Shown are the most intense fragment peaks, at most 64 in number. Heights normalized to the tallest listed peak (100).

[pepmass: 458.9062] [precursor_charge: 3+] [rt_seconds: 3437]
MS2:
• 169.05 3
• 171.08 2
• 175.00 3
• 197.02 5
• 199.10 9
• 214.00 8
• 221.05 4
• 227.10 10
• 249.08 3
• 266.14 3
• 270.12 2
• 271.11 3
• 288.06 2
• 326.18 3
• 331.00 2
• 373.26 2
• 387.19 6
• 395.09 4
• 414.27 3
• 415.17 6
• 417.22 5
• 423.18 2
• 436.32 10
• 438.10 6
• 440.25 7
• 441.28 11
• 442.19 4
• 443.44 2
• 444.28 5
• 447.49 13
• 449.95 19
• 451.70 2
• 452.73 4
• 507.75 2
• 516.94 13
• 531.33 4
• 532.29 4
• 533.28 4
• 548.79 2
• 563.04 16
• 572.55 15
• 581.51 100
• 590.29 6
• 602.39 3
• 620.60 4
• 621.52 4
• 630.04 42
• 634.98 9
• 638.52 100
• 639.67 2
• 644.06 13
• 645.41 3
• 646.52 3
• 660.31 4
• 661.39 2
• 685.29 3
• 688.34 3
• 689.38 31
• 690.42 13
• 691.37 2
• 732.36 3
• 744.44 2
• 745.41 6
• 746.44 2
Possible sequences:
1. VNEQMLEDLRK: 0.99
Modified residues: none; Chemical formula: C57H99N17O20S; Precursor mass error: -0.4 ppm; Backbone bonds with an ion: 6 of 10; Species: Thermaerobacillus caldiproteolyticus; Stretches of unproven order: Q4-M5, D8-K11
Explained peaks:
| m/z | ion |
|---|---|
| 214.00 | b2 |
| 516.94 | y8 2+ |
| 531.33 | y4 |
| 572.55 | y9-H2O 2+ |
| 581.51 | y9 2+ |
| 602.39 | b5 |
| 638.52 | y10 2+ |
| 660.31 | y5 |
| 661.39 | y5 isotope |

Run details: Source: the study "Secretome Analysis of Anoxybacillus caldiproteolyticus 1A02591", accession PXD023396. Sample origin: Thermaerobacillus caldiproteolyticus. Digestion was done with trypsin. The mass spectrometer used was LTQ Orbitrap Elite, with CID as the fragmentation method. The fragment scans are low resolution (about ±0.5 m/z).